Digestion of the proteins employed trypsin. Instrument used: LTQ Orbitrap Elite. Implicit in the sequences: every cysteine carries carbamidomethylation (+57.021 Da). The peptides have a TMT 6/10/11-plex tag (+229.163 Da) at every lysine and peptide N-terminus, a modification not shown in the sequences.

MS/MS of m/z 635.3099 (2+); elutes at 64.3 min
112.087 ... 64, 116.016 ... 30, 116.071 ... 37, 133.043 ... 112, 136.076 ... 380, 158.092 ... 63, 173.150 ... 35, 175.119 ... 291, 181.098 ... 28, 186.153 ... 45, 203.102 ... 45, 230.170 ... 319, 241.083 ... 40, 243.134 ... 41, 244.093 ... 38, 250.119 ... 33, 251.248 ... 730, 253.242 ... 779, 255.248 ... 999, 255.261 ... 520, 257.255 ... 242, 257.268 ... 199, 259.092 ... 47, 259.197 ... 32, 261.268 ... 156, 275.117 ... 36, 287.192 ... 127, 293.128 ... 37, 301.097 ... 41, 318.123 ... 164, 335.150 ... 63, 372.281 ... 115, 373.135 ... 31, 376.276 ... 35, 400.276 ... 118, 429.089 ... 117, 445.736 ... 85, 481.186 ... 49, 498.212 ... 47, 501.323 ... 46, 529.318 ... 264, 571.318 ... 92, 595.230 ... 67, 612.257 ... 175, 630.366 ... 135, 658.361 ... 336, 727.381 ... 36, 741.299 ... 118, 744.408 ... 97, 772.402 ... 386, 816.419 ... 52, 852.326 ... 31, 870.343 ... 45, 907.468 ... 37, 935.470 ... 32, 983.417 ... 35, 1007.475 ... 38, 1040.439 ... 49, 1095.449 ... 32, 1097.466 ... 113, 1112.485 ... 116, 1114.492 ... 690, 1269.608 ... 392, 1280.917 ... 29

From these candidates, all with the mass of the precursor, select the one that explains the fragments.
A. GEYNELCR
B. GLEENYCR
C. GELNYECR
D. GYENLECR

Option B: GLEENYCR.

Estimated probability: 0.99
Labelled peaks: 175.119 (y1), 335.150 (y2), 498.212 (y3), 612.257 (y4), 741.299 (y5), 870.343 (y6), 983.417 (y7), 287.192 (b1), 400.276 (b2), 529.318 (b3), 658.361 (b4), 772.402 (b5), 935.470 (b6), 158.092 (y1-NH3), 318.123 (y2-NH3), 481.186 (y3-NH3), 595.230 (y4-NH3), 852.326 (y6-H2O), 259.197 (a1), 372.281 (a2), 501.323 (a3), 630.366 (a4), 744.408 (a5), 907.468 (a6), 1269.608 (prec), 373.135 (int EEN), 112.087 (immonium R-NH3), 133.043 (immonium C(cam)), 136.076 (immonium Y), 230.170 (intact tag)